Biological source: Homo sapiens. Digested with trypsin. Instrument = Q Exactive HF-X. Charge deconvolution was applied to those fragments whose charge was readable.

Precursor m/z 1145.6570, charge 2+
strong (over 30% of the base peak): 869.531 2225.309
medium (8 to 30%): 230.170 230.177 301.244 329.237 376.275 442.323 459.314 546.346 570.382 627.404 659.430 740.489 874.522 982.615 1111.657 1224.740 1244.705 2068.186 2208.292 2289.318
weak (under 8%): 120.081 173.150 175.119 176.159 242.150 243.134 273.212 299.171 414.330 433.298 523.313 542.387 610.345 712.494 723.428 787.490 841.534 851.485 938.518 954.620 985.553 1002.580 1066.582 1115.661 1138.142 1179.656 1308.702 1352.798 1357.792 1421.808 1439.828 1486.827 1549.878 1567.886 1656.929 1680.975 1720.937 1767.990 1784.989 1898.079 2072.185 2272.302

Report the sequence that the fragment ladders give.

For the precursor at m/z 1145.6570 in charge state 2+, the neutral mass is 2289.299 Da.

y series, reading in from the C-terminus, initial value water plus a proton (19.018):
y1 376.275: +357.257 = K(+229.16)
y2 523.313: +147.038 = M(+15.99)
y3 610.345: +87.032 = S
y4 723.428: +113.083 = L/I
y5 851.485: +128.057 = Q
y6 938.518: +87.033 = S
y7 1066.582: +128.064 = Q
y8 1179.656: +113.074 = L/I
y9 1308.702: +129.046 = E
y? 1720.937: +412.235 = residues not identified by this step
Last y ion to whole peptide (MH+): 569.37 = residues not identified by this step

The b-ion series, read from the N-terminus, with a start of 1.007 (one proton):
b1 329.237: +328.230 = V with the terminal +229.16
b2 442.323: +113.086 = L/I
b3 570.382: +128.059 = Q
b4 627.404: +57.022 = G
b5 740.489: +113.085 = L/I
b6 869.531: +129.042 = E
b7 982.615: +113.084 = L/I
b8 1111.657: +129.042 = E
b9 1224.740: +113.083 = L/I
b10 1352.798: +128.058 = Q
b11 1439.828: +87.030 = S
b12 1567.886: +128.058 = Q
b13 1680.975: +113.089 = L/I
b14 1767.990: +87.015 = S
Mass difference, last b ion to MH+ minus H2O: 504.31 = possibly K(+229.16) + M(+15.99) (order not shown)

Peptide matched to the spectrum: [TMT6plex]-VLQGLEIELQSQLSM[Oxidation]K[TMT6plex], computed mass 2289.302 Da. The masses do not tell L from I, so that choice is not read from the ladders.

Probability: 99%
Peak assignments: whole tag (230.17) | internal LQ (242.15) | internal LE (243.13) | internal LQG (299.17) | a1 (301.24) | b1 (329.24) | y1 (376.28) | a2 (414.33) | b2 (442.32) | y2-CH4SO (459.31) | y2 (523.31) | a3 (542.39) | y3-CH4SO (546.35) | b3 (570.38) | y3 (610.35) | b4 (627.40) | y4-CH4SO (659.43) | a5 (712.49) | y4 (723.43) | b5 (740.49) | y5-CH4SO (787.49) | a6 (841.53) | y5 (851.49) | b6 (869.53) | y6-CH4SO (874.52) | y6 (938.52) | a7 (954.62) | b7 (982.62) | y7-CH4SO (1002.58) | y7 (1066.58) | b8 (1111.66) | y8-CH4SO (1115.66) | y8 (1179.66) | b9 (1224.74) | y9-CH4SO (1244.71) | y9 (1308.70) | b10 (1352.80) | y10-CH4SO (1357.79) | b11 (1439.83) | y11-CH4SO (1486.83) | b12-H2O (1549.88) | b12 (1567.89) | y13-CH4SO (1656.93) | b13 (1680.98) | y13 (1720.94) | b14 (1767.99) | y14-CH4SO (1784.99) | y15-CH4SO (1898.08)